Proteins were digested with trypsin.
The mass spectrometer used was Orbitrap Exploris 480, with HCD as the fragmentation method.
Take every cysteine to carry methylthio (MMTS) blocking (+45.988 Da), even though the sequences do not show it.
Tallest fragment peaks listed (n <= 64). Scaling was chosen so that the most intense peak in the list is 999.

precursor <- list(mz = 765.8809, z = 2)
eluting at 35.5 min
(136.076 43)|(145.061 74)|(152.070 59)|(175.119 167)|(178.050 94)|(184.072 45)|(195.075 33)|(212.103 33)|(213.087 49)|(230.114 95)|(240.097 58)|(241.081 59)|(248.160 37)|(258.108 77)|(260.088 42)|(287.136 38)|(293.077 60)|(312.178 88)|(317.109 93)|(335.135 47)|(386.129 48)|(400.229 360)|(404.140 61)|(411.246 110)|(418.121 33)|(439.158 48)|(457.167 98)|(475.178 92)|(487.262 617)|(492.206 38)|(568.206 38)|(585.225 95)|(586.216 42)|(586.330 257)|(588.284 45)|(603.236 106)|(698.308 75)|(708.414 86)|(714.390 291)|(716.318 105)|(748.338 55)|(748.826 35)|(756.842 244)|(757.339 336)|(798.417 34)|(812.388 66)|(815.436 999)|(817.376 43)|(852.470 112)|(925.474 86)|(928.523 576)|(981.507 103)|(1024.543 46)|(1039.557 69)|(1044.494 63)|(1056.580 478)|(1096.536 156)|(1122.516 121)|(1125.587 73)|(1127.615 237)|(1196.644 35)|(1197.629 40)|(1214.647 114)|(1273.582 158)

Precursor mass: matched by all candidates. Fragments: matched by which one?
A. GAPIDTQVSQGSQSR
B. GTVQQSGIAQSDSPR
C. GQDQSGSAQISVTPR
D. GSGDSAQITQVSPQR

Option D: GSGDSAQITQVSPQR.

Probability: 99%
Assignments:
* 815.44 = y7
* 487.26 = y4
* 928.52 = y8
* 1056.58 = y9
* 400.23 = y3
* 714.39 = y6
* 586.33 = y5
* 1127.62 = y10
* 175.12 = y1
* 1214.65 = y11
* 603.24 = b7
* 716.32 = b8
* 457.17 = b6-H2O
* 230.11 = internal-TQ
* 585.23 = b7-H2O
* 317.11 = b4
* 475.18 = b6
* 698.31 = b8-H2O
* 145.06 = b2
* 1039.56 = y9-NH3
* 1044.49 = b11
* 404.14 = b5
* 386.13 = b5-H2O
* 184.07 = b3-H2O
* 586.22 = b7-NH3
* 260.09 = internal-SGD
* 1197.63 = y11-NH3
* 287.14 = internal-SAQ
* 1196.64 = y11-H2O
* 798.42 = y7-NH3
* 212.10 = internal-TQ-H2O